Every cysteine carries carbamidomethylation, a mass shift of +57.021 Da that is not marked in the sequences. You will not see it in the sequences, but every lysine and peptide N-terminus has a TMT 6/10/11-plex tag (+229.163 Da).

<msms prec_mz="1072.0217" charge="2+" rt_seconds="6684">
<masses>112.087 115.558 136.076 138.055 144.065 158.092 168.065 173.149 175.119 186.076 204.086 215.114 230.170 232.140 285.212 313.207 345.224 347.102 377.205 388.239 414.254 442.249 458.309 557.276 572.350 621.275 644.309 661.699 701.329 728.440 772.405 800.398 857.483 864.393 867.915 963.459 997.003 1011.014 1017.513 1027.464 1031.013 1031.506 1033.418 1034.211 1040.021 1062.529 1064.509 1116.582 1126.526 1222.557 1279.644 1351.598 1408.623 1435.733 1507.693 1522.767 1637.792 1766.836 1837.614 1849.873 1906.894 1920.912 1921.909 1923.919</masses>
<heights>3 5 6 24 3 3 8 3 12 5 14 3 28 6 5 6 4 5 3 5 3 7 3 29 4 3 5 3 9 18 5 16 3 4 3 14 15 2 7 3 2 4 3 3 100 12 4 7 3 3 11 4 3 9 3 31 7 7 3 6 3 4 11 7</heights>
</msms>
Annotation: 112.087 imm(R-NH3), 136.076 imm(Y), 158.092 y1-NH3, 175.119 y1, 215.114 y2-NH3, 230.170 cleaved tag, 232.140 y2, 345.224 y3, 347.102 internal CEG, 377.205 b1, 442.249 b2-CH4SO, 458.309 y4, 557.276 b3-CH4SO, 572.350 y5, 621.275 b3, 644.309 b4-CH4SO, 701.329 b5-CH4SO, 728.440 y7, 800.398 b6-CH4SO, 857.483 y8, 864.393 b6, 963.459 b7-CH4SO, 1017.513 y9, 1027.464 b7, 1040.021 prec-CH4SO++, 1062.529 b8-CH4SO, 1116.582 y10, 1126.526 b8, 1222.557 b9-CH4SO, 1279.644 y11, 1351.598 b10-CH4SO, 1408.623 b11-CH4SO, 1435.733 y13, 1507.693 b12-CH4SO, 1522.767 y14, 1637.792 y15, 1766.836 y16
Best candidate: M(+15.99)EDSGVYVCEGVNLIGR
Reliability: 0.99
Mods: oxidation on M1 | Precursor error: +0.0 ppm | Explained intensity: 71% | Neutral mass: 2142.029 Da | Order not fixed by the main ion series: G5-V6, G11-V12

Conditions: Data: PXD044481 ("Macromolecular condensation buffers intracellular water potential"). Sample species: Mus musculus. Sample details: material: primary lung fibroblasts; tmt channels: control, hypoosmotic, hyperosmotic, low temperature, high temperature (duplicates) mixed in one run. enzyme=trypsin. For these measurements the instrument was Q Exactive and fragmentation was done by HCD.